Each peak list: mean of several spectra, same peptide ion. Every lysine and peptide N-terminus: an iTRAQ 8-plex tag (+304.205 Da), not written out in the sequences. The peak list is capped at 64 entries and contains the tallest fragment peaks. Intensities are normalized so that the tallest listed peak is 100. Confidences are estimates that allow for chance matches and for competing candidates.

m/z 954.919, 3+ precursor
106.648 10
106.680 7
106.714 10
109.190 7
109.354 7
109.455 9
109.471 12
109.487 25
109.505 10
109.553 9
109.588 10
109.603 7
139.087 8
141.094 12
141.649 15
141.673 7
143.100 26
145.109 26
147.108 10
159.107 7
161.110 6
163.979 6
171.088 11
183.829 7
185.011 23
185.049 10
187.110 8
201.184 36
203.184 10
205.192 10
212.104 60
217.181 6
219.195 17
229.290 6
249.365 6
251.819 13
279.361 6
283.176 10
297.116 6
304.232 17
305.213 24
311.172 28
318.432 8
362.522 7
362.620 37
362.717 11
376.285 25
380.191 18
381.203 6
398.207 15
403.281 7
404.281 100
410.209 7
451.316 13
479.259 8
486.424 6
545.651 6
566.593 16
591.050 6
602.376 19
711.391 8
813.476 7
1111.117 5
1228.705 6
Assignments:
451.316 y(1) +K
404.281 b(1) +V
602.376 b(3) +PT
813.476 b(5) +PN
376.285 a(1)
305.213 whole tag
Possible sequences: {"VPTPNVSVVDLVINVEKK": "60%"}

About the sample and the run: Organism of origin: Arabidopsis thaliana. Method used for fragmentation: HCD.